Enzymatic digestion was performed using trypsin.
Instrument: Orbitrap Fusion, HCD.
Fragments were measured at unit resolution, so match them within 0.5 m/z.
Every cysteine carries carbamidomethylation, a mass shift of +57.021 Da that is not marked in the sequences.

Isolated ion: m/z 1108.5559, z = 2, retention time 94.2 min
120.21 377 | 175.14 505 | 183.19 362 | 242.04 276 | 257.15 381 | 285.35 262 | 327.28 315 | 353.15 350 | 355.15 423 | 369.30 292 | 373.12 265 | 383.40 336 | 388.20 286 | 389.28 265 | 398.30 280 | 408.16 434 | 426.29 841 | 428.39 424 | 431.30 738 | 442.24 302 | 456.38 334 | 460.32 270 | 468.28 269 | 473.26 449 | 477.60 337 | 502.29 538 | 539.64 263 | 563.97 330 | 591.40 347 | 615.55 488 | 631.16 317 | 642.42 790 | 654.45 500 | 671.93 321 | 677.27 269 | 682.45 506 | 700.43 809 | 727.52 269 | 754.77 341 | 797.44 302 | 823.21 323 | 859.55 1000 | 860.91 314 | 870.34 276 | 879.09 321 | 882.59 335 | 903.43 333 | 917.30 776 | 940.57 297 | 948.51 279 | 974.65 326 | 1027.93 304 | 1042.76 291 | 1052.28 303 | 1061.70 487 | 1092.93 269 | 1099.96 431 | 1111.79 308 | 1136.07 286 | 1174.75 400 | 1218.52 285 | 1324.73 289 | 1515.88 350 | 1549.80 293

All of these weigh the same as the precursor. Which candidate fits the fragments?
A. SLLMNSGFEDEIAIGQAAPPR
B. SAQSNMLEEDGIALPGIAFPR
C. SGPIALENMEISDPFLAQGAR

The answer is C, SGPIALENMEISDPFLAQGAR. Matched b and y ions per candidate: 2 for A, 4 for B and 13 for C.

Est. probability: 0.99
Fragment annotation: [(120.21, "immonium F"), (175.14, "y1"), (242.04, "b3"), (285.35, "y3-H2O"), (327.28, "a4"), (355.15, "b4"), (398.30, "a5"), (426.29, "b5"), (431.30, "y4"), (502.29, "y5"), (615.55, "y6"), (859.55, "y8"), (974.65, "y9"), (1061.70, "y10"), (1099.96, "precursor-H2O²⁺"), (1174.75, "y11")]